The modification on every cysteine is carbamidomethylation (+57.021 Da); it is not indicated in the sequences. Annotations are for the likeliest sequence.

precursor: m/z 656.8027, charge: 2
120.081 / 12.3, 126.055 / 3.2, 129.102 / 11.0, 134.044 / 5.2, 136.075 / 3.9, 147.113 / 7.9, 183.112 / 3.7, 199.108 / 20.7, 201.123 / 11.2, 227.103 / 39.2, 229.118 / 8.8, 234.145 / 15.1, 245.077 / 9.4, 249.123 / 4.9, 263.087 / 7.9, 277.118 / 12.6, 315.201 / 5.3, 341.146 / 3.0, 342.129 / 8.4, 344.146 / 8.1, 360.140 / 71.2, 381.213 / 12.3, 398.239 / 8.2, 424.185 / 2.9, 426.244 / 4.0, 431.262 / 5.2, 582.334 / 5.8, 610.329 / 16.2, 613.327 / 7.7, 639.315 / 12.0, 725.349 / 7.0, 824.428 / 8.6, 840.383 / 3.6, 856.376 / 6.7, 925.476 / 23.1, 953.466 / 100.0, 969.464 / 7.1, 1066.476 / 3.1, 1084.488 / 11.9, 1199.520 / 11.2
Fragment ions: 134.044 is y1 | 199.108 is int. EP-CO | 201.123 is a2 | 227.103 is int. EP | 229.118 is b2 | 245.077 is y2-H2O | 263.087 is y2 | 341.146 is int. GPGE | 342.129 is y3-H2O | 344.146 is b3 | 360.140 is y3 | 613.327 is b5 | 824.428 is b8 | 856.376 is y8 | 925.476 is a9 | 953.466 is b9 | 969.464 is y9 | 1066.476 is y10-H2O | 1084.488 is y10 | 1199.520 is y11
Putative peptide: IDDIRGPGEPED (firm)
Modifications: none
Molecular formula: C54H85N15O23
Theoretical neutral mass: 1311.5943 Da
Matched intensity: 70%
Backbone bonds with an ion: 9 of 11
Protein match: T-complex protein 1 subunit epsilon (cct5, Q6NVI6)
Precursor neutral mass: 1311.591 Da
Order taken from the database: G6-G8

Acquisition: Sample: Danio rerio. The peptides result from digestion with trypsin. Measurements were performed with Q Exactive as the instrument. Processing: isotope clusters collapsed and converted to charge 1; other peaks left as measured.